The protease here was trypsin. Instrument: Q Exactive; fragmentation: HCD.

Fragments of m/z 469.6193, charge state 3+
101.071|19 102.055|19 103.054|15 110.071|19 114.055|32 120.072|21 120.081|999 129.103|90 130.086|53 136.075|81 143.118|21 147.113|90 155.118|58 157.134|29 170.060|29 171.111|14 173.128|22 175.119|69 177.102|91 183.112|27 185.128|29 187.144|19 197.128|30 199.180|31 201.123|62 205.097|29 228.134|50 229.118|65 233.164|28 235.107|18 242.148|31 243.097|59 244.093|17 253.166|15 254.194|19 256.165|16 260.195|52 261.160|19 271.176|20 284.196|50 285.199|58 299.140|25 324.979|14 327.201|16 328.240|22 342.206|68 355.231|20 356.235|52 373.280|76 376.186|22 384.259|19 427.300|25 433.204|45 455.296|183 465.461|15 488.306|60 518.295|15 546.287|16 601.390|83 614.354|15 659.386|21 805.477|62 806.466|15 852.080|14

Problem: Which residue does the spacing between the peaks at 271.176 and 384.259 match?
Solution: Difference 113.083, in line with leucine or isoleucine (L/I) (residue mass 113.084).

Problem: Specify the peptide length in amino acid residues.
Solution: A total of 13 residues.

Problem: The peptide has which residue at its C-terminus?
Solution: K, lysine.

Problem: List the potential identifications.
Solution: KAALAFGFLDLLK
Confidence: very high

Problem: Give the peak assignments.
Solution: {"F immonium": 120.08, "y1-H2O": 129.10, "y1-NH3": 130.09, "y1": 147.11, "int. AL-CO": 157.13, "int. FG-CO": 177.10, "b2-NH3": 183.11, "int. AL": 185.13, "y3²⁺": 187.14, "int. LD-CO": 201.12, "int. FG": 205.10, "int. LD": 229.12, "int. FL-CO": 233.16, "b3-H2O": 253.17, "int. AAL": 256.17, "y2": 260.20, "int. FL": 261.16, "b3": 271.18, "int. AALA": 327.20, "y3": 373.28, "int. FLD": 376.19, "b4": 384.26, "a5": 427.30, "int. GFLD": 433.20, "b5": 455.30, "y4": 488.31, "y5": 601.39, "b7": 659.39, "y7": 805.48}

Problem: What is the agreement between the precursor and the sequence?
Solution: The deviation from the calculated m/z of 469.6184 is +2.0 ppm.

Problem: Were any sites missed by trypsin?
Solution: No cut occurred after K1, so the count is 1.

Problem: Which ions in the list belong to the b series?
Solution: b3, b4, b5 and b7.

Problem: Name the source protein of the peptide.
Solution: Integrator complex subunit 14 (INTS14, Q96SY0), residues 442 to 454.